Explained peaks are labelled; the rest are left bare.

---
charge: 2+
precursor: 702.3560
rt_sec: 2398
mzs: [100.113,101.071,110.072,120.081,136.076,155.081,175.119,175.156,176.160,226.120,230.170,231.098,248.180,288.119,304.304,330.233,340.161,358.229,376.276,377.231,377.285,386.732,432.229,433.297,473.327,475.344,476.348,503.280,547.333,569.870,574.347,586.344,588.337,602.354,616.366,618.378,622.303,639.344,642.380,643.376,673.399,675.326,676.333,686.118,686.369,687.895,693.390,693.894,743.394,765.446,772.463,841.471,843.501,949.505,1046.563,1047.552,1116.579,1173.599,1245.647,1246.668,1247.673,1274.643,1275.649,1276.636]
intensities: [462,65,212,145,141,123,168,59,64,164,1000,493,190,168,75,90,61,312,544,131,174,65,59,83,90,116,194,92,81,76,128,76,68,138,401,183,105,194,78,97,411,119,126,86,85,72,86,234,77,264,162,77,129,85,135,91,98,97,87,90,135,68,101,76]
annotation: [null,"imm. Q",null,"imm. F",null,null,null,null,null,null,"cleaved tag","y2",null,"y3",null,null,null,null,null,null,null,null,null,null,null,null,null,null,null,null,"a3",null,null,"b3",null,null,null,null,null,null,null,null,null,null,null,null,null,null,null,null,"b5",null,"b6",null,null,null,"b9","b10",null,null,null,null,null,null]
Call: [+229.1629]-FPQVAATGDGPD (low)

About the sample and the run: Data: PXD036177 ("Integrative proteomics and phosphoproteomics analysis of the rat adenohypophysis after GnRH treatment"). Species sampled: Rattus norvegicus. Recorded for this sample: material: adenohypophysis; multiplexed conditions: negative control and GnRH (gonadorelin) treated. Proteolysis was carried out with trypsin. Instrument: Q Exactive HF; fragmentation: HCD.